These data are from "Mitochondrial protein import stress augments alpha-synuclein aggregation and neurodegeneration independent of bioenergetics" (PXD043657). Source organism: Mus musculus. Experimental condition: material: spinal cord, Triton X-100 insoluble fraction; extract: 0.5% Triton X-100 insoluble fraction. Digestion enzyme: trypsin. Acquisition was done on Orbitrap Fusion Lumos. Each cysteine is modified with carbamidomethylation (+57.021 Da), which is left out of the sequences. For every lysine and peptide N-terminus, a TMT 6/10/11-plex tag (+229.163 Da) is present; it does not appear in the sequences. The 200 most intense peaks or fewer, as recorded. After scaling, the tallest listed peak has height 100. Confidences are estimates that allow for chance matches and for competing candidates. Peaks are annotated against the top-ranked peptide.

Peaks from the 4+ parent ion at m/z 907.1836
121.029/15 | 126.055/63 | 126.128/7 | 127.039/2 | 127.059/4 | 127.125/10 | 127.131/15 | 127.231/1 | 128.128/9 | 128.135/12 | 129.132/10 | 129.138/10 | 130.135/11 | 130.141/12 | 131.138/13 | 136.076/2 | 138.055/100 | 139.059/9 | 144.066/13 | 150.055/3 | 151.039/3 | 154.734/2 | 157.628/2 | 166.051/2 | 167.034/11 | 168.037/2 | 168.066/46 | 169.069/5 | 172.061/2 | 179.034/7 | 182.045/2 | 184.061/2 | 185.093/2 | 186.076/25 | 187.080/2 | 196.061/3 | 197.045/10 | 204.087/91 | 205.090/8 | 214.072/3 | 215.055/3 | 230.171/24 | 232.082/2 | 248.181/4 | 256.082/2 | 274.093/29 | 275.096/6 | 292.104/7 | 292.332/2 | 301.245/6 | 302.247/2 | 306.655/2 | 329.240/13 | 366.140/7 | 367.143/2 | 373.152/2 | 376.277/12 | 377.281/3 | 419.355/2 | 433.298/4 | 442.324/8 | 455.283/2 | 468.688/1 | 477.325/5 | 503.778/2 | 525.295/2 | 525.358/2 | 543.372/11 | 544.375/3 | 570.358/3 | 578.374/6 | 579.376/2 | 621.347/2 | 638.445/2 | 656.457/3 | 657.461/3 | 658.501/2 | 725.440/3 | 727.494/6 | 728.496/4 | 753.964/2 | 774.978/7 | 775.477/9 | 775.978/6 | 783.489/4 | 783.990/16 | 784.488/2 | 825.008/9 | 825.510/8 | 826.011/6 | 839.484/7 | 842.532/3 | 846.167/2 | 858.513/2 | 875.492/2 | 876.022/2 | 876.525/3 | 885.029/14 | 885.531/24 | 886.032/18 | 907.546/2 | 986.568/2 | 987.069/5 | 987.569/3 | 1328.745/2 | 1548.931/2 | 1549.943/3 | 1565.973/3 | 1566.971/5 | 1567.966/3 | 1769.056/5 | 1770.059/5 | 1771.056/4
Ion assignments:
* 376.28 = y1+
* 477.33 = y2+
* 578.37 = y3+
* 725.44 = y4+
* 839.48 = y5+
* 329.24 = b1+
* 442.32 = b2+
* 543.37 = b3+
* 656.46 = b4+
* 727.49 = b5+
* 525.36 = b3-H2O+
* 638.45 = b4-H2O+
* 301.25 = a1+
* 138.06 = oxonium HexNAc fragment
* 144.07 = oxonium HexNAc fragment
* 168.07 = oxonium HexNAc-2H2O
* 186.08 = oxonium HexNAc-H2O
* 204.09 = oxonium HexNAc
* 274.09 = oxonium NeuAc-H2O
* 292.10 = oxonium NeuAc
* 366.14 = oxonium HexHexNAc
* 783.49 = Y0++
* 885.03 = Y1++
* 986.57 = Y2++
* 1565.97 = Y0+
* 1769.06 = Y1+
* 230.17 = intact tag
* 126.13 = reporter ion
* 127.13 = reporter ion
* 127.13 = reporter ion
* 128.13 = reporter ion
* 128.14 = reporter ion
* 129.13 = reporter ion
* 129.14 = reporter ion
* 130.14 = reporter ion
* 130.14 = reporter ion
* 131.14 = reporter ion
* 139.06 = oxonium HexNAc fragment isotope
* 169.07 = oxonium HexNAc-2H2O isotope
* 187.08 = oxonium HexNAc-H2O isotope
* 205.09 = oxonium HexNAc isotope
* 275.10 = oxonium NeuAc-H2O isotope
* 302.25 = a1+ isotope
* 367.14 = oxonium HexHexNAc isotope
* 377.28 = y1+ isotope
* 544.38 = b3+ isotope
* 579.38 = y3+ isotope
* 728.50 = b5+ isotope
* 885.53 = Y1++ isotope
* 886.03 = Y1++ 2nd isotope
* 987.07 = Y2++ isotope
* 987.57 = Y2++ 2nd isotope
* 1770.06 = Y1+ isotope
* 1771.06 = Y1+ 2nd isotope
What it could be:
1. VLTLANFTTK, glycosylated (about 2060 Da of glycan, composition uncertain) [90%]